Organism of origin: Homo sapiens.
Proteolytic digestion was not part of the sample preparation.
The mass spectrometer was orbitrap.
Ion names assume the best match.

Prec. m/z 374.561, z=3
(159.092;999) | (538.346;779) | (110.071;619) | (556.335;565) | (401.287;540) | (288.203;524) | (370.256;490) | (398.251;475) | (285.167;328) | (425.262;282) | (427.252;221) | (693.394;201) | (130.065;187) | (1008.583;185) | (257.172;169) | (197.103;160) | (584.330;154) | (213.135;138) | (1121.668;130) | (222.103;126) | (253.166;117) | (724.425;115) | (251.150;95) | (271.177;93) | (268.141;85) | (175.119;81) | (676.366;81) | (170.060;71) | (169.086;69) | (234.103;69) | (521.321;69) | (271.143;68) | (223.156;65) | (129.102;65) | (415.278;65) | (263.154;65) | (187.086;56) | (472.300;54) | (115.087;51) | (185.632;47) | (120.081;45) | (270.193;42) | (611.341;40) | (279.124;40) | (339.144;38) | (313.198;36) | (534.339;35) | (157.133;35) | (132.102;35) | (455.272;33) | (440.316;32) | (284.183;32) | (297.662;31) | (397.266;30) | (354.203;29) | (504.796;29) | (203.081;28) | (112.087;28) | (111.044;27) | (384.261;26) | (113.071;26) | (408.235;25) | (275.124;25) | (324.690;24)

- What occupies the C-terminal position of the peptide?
  Leucine or isoleucine, i.e. L/I.

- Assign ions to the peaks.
  132.102 (y1+), 288.203 (y2+), 401.287 (y3+), 538.346 (y4+), 724.425 (y5+), 285.167 (b3+), 398.251 (b4+), 584.330 (b5+), 270.193 (y2-H2O+), 271.177 (y2-NH3+), 384.261 (y3-NH3+), 521.321 (y4-NH3+), 354.203 (y5-NH3++), 197.103 (b2-NH3+), 268.141 (b3-NH3+), 257.172 (a3+), 370.256 (a4+), 556.335 (a5+), 1121.668 (parent+), 223.156 (internal HL-CO), 251.150 (internal HL), 110.071 (imm. H), 112.087 (imm. R-NH3), 159.092 (imm. W)

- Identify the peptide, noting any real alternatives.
  #1 GRALWHLRL, probability 99%

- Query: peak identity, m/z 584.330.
  m/z 584.330 is labelled b5+, which refers to the first 5 residues (GRALW), charge 1+.